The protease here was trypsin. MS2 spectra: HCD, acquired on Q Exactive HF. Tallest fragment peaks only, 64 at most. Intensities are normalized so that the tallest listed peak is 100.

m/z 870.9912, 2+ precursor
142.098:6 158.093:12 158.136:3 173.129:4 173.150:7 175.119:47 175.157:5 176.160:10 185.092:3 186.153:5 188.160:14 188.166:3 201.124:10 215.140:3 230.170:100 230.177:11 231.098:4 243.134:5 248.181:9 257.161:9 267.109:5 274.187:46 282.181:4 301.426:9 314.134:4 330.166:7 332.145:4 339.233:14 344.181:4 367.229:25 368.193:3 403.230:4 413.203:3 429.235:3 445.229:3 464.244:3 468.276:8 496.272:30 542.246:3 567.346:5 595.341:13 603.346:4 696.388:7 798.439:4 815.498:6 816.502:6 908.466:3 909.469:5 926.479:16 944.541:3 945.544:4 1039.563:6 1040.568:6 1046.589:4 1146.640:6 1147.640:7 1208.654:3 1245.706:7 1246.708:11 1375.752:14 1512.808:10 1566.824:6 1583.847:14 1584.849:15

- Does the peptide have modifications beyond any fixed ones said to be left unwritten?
  Reportable modification: yes; a TMT 6/10/11-plex tag on the N-terminus.

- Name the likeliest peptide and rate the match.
  - [+229.1629]-HEVTTEIVSLEVR, probability 99%

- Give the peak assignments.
  175.119 y1
274.187 y2
403.230 y3
603.346 y5
815.498 y7
944.541 y8
1146.640 y10
1245.706 y11
367.229 b1
496.272 b2
595.341 b3
696.388 b4
926.479 b6
1039.563 b7
158.093 y1-NH3
257.161 y2-NH3
908.466 b6-H2O
339.233 a1
468.276 a2
567.346 a3
173.129 internal-VT-CO
201.124 internal-VT
215.140 internal-EI-CO
231.098 internal-TE
243.134 internal-EI
314.134 internal-TTE-H2O
330.166 internal-EVT
332.145 internal-TTE
344.181 internal-TEI
429.235 internal-EIVS
445.229 internal-TTEI
230.170 whole tag
816.502 y7 13C
1040.568 b7 13C
1147.640 y10 13C

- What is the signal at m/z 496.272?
  The peak at m/z 496.272 comes from b2, that is, the first 2 residues (HE), charge 1+.

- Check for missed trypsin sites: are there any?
  No.

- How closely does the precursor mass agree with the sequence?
  The computed m/z is 870.9883; the error is therefore +3.3 ppm.

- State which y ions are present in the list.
  y1, y2, y3, y5, y7, y8, y10 and y11.